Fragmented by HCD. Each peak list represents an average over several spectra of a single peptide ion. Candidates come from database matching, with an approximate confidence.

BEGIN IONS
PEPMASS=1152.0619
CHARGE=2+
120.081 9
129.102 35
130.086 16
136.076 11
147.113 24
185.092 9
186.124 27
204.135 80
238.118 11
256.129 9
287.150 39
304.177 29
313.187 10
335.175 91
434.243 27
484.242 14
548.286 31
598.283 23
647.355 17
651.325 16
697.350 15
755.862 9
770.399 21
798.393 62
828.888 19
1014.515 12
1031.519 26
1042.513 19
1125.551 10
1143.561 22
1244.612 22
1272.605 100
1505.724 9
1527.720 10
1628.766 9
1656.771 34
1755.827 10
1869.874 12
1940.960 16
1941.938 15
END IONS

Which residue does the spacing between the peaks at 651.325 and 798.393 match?
The difference is 147.068, which corresponds to phenylalanine (F), residue mass 147.068.

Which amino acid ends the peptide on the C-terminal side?
Residue: lysine (K).

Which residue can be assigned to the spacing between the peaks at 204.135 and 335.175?
The separation is 131.040, consistent with methionine (M) at residue mass 131.040.

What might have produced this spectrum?
FRPSYFPFTEPSAEVNVMGK
Probability correct: 99%

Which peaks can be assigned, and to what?
y1 +K (147.113), y2 +G (204.135), y3 +M (335.175), y4 +V (434.243), y5 +N (548.286), y6 +V (647.355), y10 (1031.519), y14 (1505.724), b2 +FR (304.177), b5 +PSY (651.325), b6 +F (798.393), b8 +PF (1042.513), b9 +T (1143.561), b10 +E (1272.605), b13 +PSA (1527.720), b14 +E (1656.771), b14++ (828.888), b15 +V (1755.827), b16 +N (1869.874), y1-H2O (129.102), y1-NH3 (130.086), y2-H2O (186.124), b2-NH3 (287.150), b9-H2O (1125.551), a6 (770.399), a8 (1014.515), a10 (1244.612), a14 (1628.766), internal PS (185.092), internal PSA-H2O (238.118), internal PSA (256.129), internal VNV (313.187), internal PSAEV (484.242), internal PSAEVN (598.283), immonium F (120.081), immonium Y (136.076)